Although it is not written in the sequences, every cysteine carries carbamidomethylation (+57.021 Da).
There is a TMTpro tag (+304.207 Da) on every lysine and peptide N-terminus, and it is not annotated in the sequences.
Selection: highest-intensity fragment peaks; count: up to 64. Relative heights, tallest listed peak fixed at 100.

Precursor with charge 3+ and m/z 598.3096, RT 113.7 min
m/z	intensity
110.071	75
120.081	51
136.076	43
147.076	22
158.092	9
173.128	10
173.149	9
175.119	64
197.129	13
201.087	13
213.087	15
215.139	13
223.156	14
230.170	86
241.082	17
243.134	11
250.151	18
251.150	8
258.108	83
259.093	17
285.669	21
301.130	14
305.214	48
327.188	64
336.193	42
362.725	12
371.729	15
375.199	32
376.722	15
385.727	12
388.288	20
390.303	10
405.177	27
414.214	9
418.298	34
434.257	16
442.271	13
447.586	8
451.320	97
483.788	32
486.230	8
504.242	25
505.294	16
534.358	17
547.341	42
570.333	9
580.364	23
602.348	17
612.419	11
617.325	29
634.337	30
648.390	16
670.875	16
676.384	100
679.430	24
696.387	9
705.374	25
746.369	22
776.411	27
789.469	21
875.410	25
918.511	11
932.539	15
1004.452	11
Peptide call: IEELEEEIEAER (50%); alternatively IEELEEELEAER (50%)
Leucine and isoleucine cannot be told apart here.
Measured neutral mass: 1791.907 Da
Matched peaks for the leading candidate: 175.119 y1 +R; 375.199 y3 +AE; 504.242 y4 +E; 617.325 y5 +I; 746.369 y6 +E; 875.410 y7 +E; 1004.452 y8 +E; 418.298 b1 +I; 547.341 b2 +E; 676.384 b3 +E; 789.469 b4 +L; 918.511 b5 +E; 158.092 y1-NH3; 486.230 y4-H2O; 390.303 a1; 648.390 a3; 305.214 tag ion

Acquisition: Organism of origin: Homo sapiens. Proteins were cut into peptides with trypsin. The instrument was Orbitrap Exploris 480, and the fragmentation method was HCD.